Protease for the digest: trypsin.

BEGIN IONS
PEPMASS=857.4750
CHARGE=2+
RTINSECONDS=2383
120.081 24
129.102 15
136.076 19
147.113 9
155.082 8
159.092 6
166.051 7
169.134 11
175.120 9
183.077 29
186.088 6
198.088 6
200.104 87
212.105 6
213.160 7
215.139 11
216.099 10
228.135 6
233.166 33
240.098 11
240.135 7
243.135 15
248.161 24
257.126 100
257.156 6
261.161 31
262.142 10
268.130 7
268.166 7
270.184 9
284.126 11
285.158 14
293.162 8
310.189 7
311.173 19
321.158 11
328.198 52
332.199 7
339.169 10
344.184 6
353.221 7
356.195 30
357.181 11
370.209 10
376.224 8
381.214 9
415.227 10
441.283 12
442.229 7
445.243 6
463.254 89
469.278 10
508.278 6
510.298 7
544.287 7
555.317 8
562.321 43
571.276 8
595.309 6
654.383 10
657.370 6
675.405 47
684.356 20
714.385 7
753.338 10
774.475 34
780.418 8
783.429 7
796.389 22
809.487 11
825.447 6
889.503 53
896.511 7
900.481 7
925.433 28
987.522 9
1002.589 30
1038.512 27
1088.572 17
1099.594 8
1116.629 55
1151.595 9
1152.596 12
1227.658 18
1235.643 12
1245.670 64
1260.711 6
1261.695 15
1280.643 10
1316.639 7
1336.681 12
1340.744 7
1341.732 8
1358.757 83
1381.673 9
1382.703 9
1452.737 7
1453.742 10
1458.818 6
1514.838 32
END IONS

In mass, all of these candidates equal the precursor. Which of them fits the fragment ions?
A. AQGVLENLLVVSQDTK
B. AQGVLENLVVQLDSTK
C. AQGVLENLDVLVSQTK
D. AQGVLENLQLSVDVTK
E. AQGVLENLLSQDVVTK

Option C.

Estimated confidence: very high
Fragment matches: 129.102 is y1-H2O | 147.113 is y1 | 183.077 is b2-NH3 | 186.088 is int QG | 198.088 is int SQ-H2O | 200.104 is b2 | 213.160 is int VL | 215.139 is int LE-CO | 216.099 is int SQ | 228.135 is int NL | 240.098 is b3-NH3 | 243.135 is int LE | 248.161 is y2 | 257.126 is b3 | 270.184 is int GVL | 285.158 is int QGV | 328.198 is a4 | 339.169 is b4-NH3 | 356.195 is b4 | 357.181 is int LEN | 376.224 is y3 | 441.283 is a5 | 442.229 is int NLDV | 445.243 is y4-H2O | 463.254 is y4 | 469.278 is b5 | 562.321 is y5 | 675.405 is y6 | 774.475 is y7 | 825.447 is b8 | 889.503 is y8 | 1002.589 is y9 | 1099.594 is y10-NH3 | 1116.629 is y10 | 1227.658 is y11-H2O | 1245.670 is y11 | 1340.744 is y12-H2O | 1341.732 is y12-NH3 | 1358.757 is y12 | 1514.838 is y14